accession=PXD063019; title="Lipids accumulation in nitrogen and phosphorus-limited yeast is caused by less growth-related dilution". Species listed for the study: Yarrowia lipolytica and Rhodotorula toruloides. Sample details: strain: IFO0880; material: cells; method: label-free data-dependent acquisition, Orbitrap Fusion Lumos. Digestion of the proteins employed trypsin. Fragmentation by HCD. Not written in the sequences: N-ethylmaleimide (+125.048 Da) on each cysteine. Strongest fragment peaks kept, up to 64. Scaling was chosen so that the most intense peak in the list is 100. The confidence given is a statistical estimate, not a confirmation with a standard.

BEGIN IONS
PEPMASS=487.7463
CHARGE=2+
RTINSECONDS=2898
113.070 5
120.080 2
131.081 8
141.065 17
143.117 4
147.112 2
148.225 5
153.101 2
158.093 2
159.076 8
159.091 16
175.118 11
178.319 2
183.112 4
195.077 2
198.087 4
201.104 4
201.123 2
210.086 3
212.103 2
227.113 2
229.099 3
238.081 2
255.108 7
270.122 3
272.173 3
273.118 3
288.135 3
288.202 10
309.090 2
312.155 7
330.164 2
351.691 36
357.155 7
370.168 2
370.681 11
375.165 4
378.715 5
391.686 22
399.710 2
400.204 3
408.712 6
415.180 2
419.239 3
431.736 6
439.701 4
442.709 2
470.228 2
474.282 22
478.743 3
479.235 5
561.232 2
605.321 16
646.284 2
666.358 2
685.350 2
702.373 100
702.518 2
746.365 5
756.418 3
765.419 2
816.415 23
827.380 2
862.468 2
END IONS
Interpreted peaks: a2+ at 131.081 | b2-H2O+ at 141.065 | y1-NH3+ at 158.093 | b2+ at 159.076 | Imm-W at 159.091 | y1+ at 175.118 | PM-CO internal at 201.104 | NP internal at 212.103 | PM internal at 229.099 | b3-H2O+ at 255.108 | b3+ at 273.118 | y2+ at 288.202 | y5++ at 351.691 | b4+ at 370.168 | y6++ at 408.712 | PMW internal at 415.180 | y3+ at 474.282 | p-H2O++ at 478.743 | p-NH3++ at 479.235 | y4+ at 605.321 | y5-NH3+ at 685.350 | y5+ at 702.373 | y6+ at 816.415
Top candidate: GTNPMWLR
P(correct): 99%
Formula: C43H67N13O11S
Theoretical neutral mass: 973.4804 Da
Precursor mass error: -2.4 ppm
Intensity explained: 67%
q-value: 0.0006